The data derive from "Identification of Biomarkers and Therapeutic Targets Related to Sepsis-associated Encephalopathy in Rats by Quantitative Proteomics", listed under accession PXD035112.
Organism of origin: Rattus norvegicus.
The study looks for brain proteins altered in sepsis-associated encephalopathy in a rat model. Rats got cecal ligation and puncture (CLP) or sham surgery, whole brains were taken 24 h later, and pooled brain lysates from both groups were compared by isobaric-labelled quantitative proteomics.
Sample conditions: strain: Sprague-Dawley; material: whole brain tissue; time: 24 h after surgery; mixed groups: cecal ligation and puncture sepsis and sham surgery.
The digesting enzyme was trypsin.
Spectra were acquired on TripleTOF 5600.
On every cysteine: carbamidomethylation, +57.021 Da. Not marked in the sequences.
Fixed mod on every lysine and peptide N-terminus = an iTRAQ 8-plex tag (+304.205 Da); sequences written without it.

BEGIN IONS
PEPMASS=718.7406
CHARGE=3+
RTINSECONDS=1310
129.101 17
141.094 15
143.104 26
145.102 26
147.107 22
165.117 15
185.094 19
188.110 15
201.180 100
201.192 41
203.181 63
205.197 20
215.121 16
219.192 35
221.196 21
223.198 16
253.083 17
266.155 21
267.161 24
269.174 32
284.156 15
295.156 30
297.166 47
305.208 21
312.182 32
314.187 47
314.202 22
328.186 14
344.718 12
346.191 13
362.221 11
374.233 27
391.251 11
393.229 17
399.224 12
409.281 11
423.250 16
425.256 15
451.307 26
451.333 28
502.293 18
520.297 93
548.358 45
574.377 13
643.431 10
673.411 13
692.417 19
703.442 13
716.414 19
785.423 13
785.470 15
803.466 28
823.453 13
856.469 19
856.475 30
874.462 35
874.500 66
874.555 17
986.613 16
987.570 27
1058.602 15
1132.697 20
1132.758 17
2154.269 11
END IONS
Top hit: SQPVSAIATTAMGSPK (confidence 99%)
PTMs: only the fixed ones | Molecular formula: C79[13C]14H160N24[15N]2O29S | Calculated mass: 2153.1976 Da | Precursor mass error: +1.1 ppm
Assignments: 451.307: y1, 548.358: y2, 692.417: y4, 823.453: y5, 520.297: b2, 716.414: b4, 874.500: b6, 987.570: b7, 1058.602: b8, 502.293: b2-H2O, 785.423: b5-H2O, 856.475: b6-H2O, 284.156: int. PVS, 305.208: tag ion